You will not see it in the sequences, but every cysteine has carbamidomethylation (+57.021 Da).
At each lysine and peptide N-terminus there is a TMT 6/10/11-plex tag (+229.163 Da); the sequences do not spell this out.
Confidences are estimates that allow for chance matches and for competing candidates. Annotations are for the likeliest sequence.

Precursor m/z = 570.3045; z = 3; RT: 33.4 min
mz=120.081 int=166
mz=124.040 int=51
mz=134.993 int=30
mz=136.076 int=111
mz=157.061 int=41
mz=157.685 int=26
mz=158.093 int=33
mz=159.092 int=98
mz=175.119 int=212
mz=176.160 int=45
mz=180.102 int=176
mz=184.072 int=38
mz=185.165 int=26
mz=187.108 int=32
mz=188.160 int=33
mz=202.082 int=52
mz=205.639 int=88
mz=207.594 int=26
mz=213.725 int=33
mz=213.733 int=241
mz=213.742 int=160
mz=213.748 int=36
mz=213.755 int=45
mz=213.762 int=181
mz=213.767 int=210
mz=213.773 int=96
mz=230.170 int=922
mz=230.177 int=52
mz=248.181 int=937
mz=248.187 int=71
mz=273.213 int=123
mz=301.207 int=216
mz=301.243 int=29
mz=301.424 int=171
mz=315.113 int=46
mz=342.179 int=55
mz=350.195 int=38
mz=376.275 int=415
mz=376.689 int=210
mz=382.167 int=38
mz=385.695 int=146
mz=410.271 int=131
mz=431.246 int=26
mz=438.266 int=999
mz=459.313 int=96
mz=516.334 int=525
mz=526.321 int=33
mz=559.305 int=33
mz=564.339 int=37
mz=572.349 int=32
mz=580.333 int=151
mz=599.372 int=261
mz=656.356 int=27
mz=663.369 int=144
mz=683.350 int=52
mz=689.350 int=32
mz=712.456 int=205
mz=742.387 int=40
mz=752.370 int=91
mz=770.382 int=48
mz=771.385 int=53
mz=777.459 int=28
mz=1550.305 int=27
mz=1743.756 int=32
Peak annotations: {"tag ion": 230.170, "a1": 273.213, "b1": 301.207, "b4^2": 342.179, "y1": 376.275, "b5-H2O^2": 376.689, "b5^2": 385.695, "a2": 410.271, "b2": 438.266, "y2-CH4SO": 459.313, "y3-CH4SO": 516.334, "y3": 580.333, "y4-CH4SO": 663.369, "b4": 683.350, "a5": 742.387, "b5-H2O": 752.370, "b5": 770.382}
Candidates:
#1 AHMNSVLM(+15.99)GM(+15.99)K	confident, 99%
PTMs: oxidation on M8 and oxidation on M10
Formula: C66[13C]8H127N17[15N]2O20S3
Calculated mass: 1707.8876 Da
Explained intensity: 49%
From protein: Charged multivesicular body protein 3 (Chmp3, Q9CQ10)
Precursor neutral mass: 1707.892 Da

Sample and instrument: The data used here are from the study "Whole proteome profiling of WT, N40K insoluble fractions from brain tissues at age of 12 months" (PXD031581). Derived from Mus musculus. Experimental condition: run type: fraction series; material: hippocampus; time: 12 months of age; extract: RIPA-insoluble fraction (8 M urea, 2% SDS); tmt mix: wild type and N40K transgenic; fraction: 32. Digestion was done with trypsin. The mass spectrometer used was Q Exactive HF, with HCD as the fragmentation method.